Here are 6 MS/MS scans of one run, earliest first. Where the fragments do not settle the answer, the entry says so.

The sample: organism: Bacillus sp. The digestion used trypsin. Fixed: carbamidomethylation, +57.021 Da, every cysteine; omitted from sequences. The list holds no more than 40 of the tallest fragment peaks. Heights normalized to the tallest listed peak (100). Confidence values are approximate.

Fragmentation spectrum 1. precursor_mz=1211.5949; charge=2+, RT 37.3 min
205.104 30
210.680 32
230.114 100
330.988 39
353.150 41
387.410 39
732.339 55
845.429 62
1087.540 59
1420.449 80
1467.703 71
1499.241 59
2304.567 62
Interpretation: TQTQLQQQHLENQINNNSQR, 0.60 or something else, 0.40
Ion assignments: 230.114 (b2) | 732.339 (y6) | 845.429 (y7) | 1087.540 (y9)

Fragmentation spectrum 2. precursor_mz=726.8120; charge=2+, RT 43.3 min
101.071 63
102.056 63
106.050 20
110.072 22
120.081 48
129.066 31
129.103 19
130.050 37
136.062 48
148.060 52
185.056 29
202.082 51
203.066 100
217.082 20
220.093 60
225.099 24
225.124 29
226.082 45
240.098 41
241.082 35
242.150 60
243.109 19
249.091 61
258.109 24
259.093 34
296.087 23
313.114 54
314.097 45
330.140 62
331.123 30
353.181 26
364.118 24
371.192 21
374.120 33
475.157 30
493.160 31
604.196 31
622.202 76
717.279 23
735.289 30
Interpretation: M[+15.9949]TDEEIEQLQNS, 0.99
Monoisotopic mass: 1451.6086 Da; Residues the ladder does not order: M1-T2, E7-Q10
Ion assignments: 101.071 (imm. Q) | 102.056 (imm. E) | 106.050 (y1) | 202.082 (y2-H2O) | 203.066 (y2-NH3) | 220.093 (y2) | 249.091 (b2) | 330.140 (y3-H2O) | 331.123 (y3-NH3) | 353.181 (internal IEQ-H2O) | 364.118 (b3) | 371.192 (internal IEQ) | 374.120 (internal DEE) | 493.160 (b4) | 604.196 (b5-H2O) | 622.202 (b5) | 717.279 (b6-H2O) | 735.289 (b6)

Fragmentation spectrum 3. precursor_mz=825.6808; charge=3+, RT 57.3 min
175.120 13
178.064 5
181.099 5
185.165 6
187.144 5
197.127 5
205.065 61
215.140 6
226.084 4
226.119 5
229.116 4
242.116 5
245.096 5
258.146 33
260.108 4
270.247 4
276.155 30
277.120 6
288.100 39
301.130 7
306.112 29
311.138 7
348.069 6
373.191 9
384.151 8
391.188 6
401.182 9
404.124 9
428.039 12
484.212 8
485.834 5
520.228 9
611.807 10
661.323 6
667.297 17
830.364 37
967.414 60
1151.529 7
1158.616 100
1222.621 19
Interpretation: M[+15.9949]GTIVCQDCNEAIHYFEDEK, 0.90
Monoisotopic mass: 2474.0188 Da; Residues the ladder does not order: M1-G2, I4-E11, A12-I13, E19-K20
Ion assignments: 187.144 (internal TI-CO) | 197.127 (internal TI-H2O) | 205.065 (b2) | 215.140 (internal TI) | 242.116 (b3-CH4SO) | 258.146 (y2-H2O) | 260.108 (internal VC) | 276.155 (y2) | 277.120 (internal FE) | 288.100 (b3-H2O) | 301.130 (internal HY) | 306.112 (b3) | 311.138 (internal YF) | 373.191 (internal IVC) | 391.188 (y3) | 401.182 (b4-H2O) | 404.124 (internal CQD) | 484.212 (y7^2+) | 520.228 (y4) | 667.297 (y5) | 830.364 (y6) | 967.414 (y7) | 1151.529 (y9)

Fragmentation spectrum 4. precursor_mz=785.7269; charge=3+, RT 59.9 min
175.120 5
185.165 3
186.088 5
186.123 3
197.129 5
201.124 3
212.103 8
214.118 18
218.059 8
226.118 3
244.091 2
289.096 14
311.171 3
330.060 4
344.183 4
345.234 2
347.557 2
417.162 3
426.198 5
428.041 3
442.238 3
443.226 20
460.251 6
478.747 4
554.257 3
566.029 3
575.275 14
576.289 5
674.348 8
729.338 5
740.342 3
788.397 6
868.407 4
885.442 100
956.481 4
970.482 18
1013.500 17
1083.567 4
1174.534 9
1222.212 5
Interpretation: VNVGEETLQIVCGAPNVDQGQK, 0.99
Monoisotopic mass: 2354.1536 Da; Residues the ladder does not order: V1-N2, V3-T7, L8-Q9, V11-C12, Q19-K22
Ion assignments: 186.088 (internal QG) | 186.123 (a2) | 212.103 (internal PN) | 214.118 (b2) | 218.059 (internal CG) | 226.118 (internal GAP) | 244.091 (internal DQ) | 289.096 (internal CGA) | 311.171 (internal PNV) | 344.183 (internal ETL) | 417.162 (internal GEET) | 426.198 (internal PNVD) | 442.238 (y4-H2O) | 443.226 (y8^2+) | 460.251 (y4) | 478.747 (y9^2+) | 554.257 (internal PNVDQ) | 575.275 (y5) | 674.348 (y6) | 729.338 (b7) | 788.397 (y7) | 868.407 (y8-NH3) | 885.442 (y8) | 956.481 (y9) | 970.482 (b9) | 1013.500 (y10) | 1083.567 (b10)

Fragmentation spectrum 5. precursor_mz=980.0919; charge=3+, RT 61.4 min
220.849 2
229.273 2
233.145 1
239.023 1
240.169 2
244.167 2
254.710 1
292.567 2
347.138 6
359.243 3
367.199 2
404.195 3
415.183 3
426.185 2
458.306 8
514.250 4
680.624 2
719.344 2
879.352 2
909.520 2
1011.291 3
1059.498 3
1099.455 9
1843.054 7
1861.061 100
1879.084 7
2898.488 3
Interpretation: M[+15.9949]AQLNSQNGVWSCTFVGYCSEVCPK, 0.90
Monoisotopic mass: 2937.2554 Da; Residues the ladder does not order: M1-Q3, L4-V10, W11-V16, G17-C19, S20-V22, P24-K25
Ion assignments: 244.167 (y2) | 347.138 (b3) | 404.195 (y3) | 719.344 (y6) | 1059.498 (b10) | 1099.455 (y9)

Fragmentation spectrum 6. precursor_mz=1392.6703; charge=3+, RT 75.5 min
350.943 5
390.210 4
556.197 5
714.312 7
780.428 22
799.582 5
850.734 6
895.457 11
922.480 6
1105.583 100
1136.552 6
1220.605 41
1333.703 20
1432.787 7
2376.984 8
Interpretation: SYPQHTIITEESGELEGTDQDVQWVIDPLDGTTNFIK, 0.60 or something else, 0.40
Ion assignments: 714.312 (b6) | 780.428 (y7) | 895.457 (y8) | 922.480 (b8-H2O) | 1105.583 (y10) | 1220.605 (y11) | 1333.703 (y12) | 1432.787 (y13)